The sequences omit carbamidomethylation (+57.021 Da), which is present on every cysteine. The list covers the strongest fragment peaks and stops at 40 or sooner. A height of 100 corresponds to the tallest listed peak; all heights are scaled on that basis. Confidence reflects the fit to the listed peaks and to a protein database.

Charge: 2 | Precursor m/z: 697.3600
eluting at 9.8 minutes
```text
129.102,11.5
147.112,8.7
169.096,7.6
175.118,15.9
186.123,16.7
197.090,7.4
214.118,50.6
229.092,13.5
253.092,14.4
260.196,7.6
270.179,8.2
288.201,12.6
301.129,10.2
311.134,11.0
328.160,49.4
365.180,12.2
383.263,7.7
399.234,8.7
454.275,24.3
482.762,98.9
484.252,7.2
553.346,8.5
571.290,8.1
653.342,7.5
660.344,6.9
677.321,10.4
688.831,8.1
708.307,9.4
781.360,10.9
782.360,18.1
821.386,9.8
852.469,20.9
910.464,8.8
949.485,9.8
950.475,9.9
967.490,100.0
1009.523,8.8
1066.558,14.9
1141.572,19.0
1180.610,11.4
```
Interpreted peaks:
147.112: y1
260.196: y2
454.275: y4
553.346: y5
852.469: y8
967.490: y9
484.252: y9²⁺
1066.558: y10
1180.610: y11
214.118: b2
328.160: b3
129.102: y1-H2O
197.090: b2-NH3
311.134: b3-NH3
186.123: a2
229.092: internal NN
Match: VNNVN(deam)GNQVGHLK
Confidence: 0.98
Error: -4.0 ppm; Intensity explained: 52%; Backbone bonds with an ion: 8 of 12; Protein match: Helicase-like transcription factor (HLTF, Q14527); Species: Homo sapiens; Neutral mass: 1392.705 Da; Order not shown by the fragments: V1-N2, G6-Q8, G10-H11

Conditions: Source organism: Homo sapiens. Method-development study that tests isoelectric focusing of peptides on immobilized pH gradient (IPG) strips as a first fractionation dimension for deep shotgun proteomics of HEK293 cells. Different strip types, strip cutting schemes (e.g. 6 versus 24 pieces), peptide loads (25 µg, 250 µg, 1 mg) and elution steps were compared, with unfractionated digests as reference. Sample conditions: run type: fraction series; strain: HEK293; material: cells; dose: 1 mg peptide; fraction: 04. The proteins were cleaved with trypsin. Note that fragmentation was by HCD.